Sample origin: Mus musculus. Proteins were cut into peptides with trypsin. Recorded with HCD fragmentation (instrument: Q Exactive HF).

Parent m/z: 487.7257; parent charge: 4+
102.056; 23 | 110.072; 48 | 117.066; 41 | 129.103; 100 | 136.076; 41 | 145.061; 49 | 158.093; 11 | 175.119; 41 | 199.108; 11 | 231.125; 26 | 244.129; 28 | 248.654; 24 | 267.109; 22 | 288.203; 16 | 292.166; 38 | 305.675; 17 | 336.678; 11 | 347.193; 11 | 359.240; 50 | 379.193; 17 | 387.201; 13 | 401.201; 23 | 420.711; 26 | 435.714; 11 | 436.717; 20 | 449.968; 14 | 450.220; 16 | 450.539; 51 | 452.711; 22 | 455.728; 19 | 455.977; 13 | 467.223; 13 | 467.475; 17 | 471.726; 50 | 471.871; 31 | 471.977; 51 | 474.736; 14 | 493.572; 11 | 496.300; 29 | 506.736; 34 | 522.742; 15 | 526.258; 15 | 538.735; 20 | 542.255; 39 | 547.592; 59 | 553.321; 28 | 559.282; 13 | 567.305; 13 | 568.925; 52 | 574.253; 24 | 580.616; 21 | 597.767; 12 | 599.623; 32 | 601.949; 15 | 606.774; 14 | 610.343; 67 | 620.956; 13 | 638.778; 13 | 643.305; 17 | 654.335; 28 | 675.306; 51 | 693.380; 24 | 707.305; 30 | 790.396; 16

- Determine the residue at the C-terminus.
  Arginine, i.e. R.

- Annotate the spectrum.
  102.056 (imm(E)) | 110.072 (imm(H)) | 117.066 (a2) | 136.076 (imm(Y)) | 145.061 (b2) | 158.093 (y1-NH3) | 175.119 (y1) | 244.129 (b3) | 248.654 (y4²⁺) | 267.109 (internal HE) | 288.203 (y2) | 292.166 (internal YK) | 305.675 (y6²⁺) | 336.678 (b6²⁺) | 347.193 (y7-CH4SO²⁺) | 359.240 (y3) | 379.193 (y7²⁺) | 401.201 (b7²⁺) | 420.711 (y8-CH4SO²⁺) | 436.717 (b8²⁺) | 452.711 (y8²⁺) | 471.726 (prec-CH4SO⁴⁺) | 471.871 (y13³⁺) | 471.977 (prec-CH4SO⁴⁺+i) | 496.300 (y4) | 506.736 (y10-CH4SO²⁺) | 522.742 (b10²⁺) | 538.735 (y10²⁺) | 542.255 (y11-CH4SO²⁺) | 553.321 (y5) | 568.925 (y15³⁺) | 574.253 (y11²⁺) | 601.949 (y16³⁺) | 606.774 (y12-CH4SO²⁺) | 610.343 (y6) | 620.956 (y17³⁺) | 638.778 (y12²⁺) | 654.335 (b6-H2O) | 675.306 (y13-CH4SO²⁺) | 693.380 (y7-CH4SO) | 707.305 (y13²⁺)

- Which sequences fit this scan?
  SGVYKHEAGDM(ox)M(ox)GGHAIR
Confidence: 0.99

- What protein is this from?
  Cathepsin B (Ctsb, P10605), residues 264 to 281.